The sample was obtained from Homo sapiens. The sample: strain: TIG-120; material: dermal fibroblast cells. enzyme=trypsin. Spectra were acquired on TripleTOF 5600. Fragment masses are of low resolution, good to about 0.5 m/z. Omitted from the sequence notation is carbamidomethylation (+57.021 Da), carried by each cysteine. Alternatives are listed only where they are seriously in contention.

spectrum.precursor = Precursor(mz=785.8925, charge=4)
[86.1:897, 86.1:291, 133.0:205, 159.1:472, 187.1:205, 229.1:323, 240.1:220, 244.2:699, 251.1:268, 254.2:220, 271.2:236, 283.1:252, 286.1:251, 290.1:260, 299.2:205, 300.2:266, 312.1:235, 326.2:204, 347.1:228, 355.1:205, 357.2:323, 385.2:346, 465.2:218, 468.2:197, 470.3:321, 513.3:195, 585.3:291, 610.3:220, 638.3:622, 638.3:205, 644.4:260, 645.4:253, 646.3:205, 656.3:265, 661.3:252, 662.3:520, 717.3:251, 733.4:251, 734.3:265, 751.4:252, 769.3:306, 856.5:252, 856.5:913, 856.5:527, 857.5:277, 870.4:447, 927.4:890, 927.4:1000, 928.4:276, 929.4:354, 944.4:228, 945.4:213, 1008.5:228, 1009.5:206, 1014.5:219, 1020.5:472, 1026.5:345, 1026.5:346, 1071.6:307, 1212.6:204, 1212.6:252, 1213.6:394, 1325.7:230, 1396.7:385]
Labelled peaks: 244.2 (y_2); 769.3 (y_6); 385.2 (y_6^2); 870.4 (y_7); 927.4 (y_8); 1026.5 (y_9); 1212.6 (y_10); 1325.7 (y_11); 1396.7 (y_12); 1020.5 (b_10); 751.4 (y_6-18); 1008.5 (y_9-18); 357.2 (b_4-18); 656.3 (b_7-18); 86.1 (imm(L/I)); 159.1 (imm(W)); 928.4 (y_8 13C)
Sequence: TSSVEGLCEGIGAGLVDVAIWVGTCSDYPK, very likely
Formula: C136H214N34O47S2
Calculated monoisotopic mass: 3139.4842 Da
Precursor mass error: +18.0 ppm
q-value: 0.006
Source protein: Collagen triple helix repeat-containing protein 1 (CTHRC1, Q96CG8)
Precursor neutral mass: 3139.541 Da
Order taken from the database: T1-G10, I11-V18, C25-Y28, P29-K30